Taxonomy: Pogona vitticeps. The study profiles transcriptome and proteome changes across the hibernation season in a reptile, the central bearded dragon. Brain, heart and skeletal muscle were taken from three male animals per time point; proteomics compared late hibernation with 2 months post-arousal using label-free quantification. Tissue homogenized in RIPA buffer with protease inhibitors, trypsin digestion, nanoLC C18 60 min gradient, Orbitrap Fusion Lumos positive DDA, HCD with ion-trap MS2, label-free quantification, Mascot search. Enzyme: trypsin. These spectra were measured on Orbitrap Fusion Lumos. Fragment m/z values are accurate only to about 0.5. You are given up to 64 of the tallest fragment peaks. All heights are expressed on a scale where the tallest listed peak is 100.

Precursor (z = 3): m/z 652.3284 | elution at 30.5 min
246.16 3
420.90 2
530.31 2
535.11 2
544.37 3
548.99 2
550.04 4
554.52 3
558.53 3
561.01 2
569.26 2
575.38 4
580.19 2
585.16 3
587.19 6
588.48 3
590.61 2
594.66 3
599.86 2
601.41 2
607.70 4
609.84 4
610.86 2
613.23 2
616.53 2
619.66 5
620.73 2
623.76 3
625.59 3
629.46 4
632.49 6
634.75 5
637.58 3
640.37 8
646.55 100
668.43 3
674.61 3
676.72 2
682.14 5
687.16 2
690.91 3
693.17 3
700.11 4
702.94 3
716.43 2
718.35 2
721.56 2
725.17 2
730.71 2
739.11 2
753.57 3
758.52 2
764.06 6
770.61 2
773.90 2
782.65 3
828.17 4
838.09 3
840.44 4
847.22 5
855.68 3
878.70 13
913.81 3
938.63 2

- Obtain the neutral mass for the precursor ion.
  1953.963 Da, found by subtracting 1.00728 from the m/z and multiplying the difference by 3.

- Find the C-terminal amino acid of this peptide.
  It is arginine (R).

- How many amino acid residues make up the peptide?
  Number of residues: 18.

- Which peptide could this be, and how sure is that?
  QATKQDRTADGHALSEAR (prob. 99%)

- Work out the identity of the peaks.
  y2 at 246.16 | y5 at 575.38 | y8 at 840.44 | y16 2+ at 878.70

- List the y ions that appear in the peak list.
  y2, y5, y8 and y16.

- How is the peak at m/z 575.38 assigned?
  The annotation at m/z 575.38 is y5, which stands for the last 5 residues (LSEAR), charge 1+.